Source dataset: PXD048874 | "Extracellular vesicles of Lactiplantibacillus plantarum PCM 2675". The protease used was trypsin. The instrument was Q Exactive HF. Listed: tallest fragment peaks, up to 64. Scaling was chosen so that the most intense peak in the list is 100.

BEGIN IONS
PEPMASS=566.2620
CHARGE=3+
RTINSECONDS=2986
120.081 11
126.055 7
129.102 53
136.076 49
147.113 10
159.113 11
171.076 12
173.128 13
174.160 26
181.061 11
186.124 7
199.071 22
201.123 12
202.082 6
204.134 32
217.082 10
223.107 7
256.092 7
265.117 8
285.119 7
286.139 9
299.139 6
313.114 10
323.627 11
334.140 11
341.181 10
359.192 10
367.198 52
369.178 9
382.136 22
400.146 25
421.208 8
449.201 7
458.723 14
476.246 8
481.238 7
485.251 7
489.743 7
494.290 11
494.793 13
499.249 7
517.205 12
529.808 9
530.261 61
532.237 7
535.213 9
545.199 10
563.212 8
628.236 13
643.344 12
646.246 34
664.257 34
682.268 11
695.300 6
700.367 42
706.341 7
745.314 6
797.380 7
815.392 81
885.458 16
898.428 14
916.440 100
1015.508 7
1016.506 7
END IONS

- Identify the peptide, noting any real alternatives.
  * ESGGSYTVTN[Deamidated]GIYYGK	confident

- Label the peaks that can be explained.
  147.113  y(1)
204.134  y(2)
367.198  y(3)
530.261  y(4)
643.344  y(5)
700.367  y(6)
815.392  y(7)
916.440  y(8)
458.723  y(8) 2+
1015.508  y(9)
217.082  b(2)
682.268  b(7)
129.102  y(1)-H2O
186.124  y(2)-H2O
898.428  y(8)-H2O
499.249  y(9)-H2O 2+
199.071  b(2)-H2O
256.092  b(3)-H2O
313.114  b(4)-H2O
400.146  b(5)-H2O
563.212  b(6)-H2O
664.257  b(7)-H2O
173.128  TV-CO internal
201.123  TV internal
202.082  SGG internal
265.117  YT internal
286.139  N[Deamidated]GI internal
449.201  N[Deamidated]GIY internal
136.076  imm Y
1016.506  y(9) M+1

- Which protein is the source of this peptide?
  Aggregation promoting factor (NAB2_0902, A0AAW3RHY4, Lactiplantibacillus plantarum), residues 294 to 309; it is shared, with other genes numbering 3.

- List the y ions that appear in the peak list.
  y1, y2, y3, y4, y5, y6, y7, y8 and y9.